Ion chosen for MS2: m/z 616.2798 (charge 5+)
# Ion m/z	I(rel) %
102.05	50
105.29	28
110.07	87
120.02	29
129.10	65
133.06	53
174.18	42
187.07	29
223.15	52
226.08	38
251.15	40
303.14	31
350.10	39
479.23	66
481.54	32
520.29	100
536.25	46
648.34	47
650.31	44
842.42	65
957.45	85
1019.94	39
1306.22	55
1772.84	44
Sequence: HINNGNAGEDQGENENGNKKN[Deamidated]GHQPFTR
Confidence: fairly confident, 85%
Not ruled out: none close
Modifications: deamidation on N21
Chemical formula: C124H189N45O48
Mass error: -3.4 ppm
Share of listed intensity explained: 59%
Cleavages seen: 8 of 27
Assignments: 102.05 (imm. E) | 110.07 (imm. H) | 187.07 (internal GE) | 223.15 (a_2) | 251.15 (b_2) | 479.23 (b_4) | 520.29 (y_4) | 536.25 (b_5) | 648.34 (y_5) | 650.31 (b_6) | 842.42 (y_7) | 957.45 (y_8)

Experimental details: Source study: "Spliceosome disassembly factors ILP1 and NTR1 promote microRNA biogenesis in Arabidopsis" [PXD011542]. The biological source of the sample is Arabidopsis thaliana. Conditions of this sample: material: flowers; genotype: ILP1-GFP transgenic; treatment: pull-down with ILP1-GFP bait; extract: GFP-Trap immunoprecipitate. The enzyme used for digestion was trypsin. Instrument and fragmentation method: LTQ Orbitrap Elite, HCD.